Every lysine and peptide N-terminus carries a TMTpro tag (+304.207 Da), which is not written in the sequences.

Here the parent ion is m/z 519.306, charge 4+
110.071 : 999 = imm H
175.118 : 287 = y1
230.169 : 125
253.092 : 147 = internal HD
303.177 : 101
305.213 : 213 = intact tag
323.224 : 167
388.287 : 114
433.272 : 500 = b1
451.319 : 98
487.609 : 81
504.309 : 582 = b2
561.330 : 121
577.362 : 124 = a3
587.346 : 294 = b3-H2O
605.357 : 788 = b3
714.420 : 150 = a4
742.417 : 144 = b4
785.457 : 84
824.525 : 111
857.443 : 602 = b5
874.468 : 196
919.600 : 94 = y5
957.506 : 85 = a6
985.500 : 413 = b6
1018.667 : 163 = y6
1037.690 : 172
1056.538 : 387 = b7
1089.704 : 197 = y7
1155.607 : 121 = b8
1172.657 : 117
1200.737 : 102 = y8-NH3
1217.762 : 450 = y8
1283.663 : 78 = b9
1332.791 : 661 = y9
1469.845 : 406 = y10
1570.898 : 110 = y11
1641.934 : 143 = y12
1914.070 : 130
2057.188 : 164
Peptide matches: {"QATHDQAVQALKR": "99%"}
Monoisotopic mass: 2073.1940 Da
Explained intensity: 82%
Backbone bonds with an ion: 10 of 12
Source protein: Beta-2-syntrophin (Sntb2, Q61235)
Protein's organism: Mus musculus
Neutral mass: 2073.195 Da
Residues whose order the peaks leave open: A10-K12

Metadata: Sample origin: Mus musculus. Sample details: strain: C57BL/6J; genotype: wild type; mixed in run: ages 6, 15, 24 and 30 months. The peptides result from digestion with trypsin. Mass spectrometer used: Orbitrap Fusion Lumos.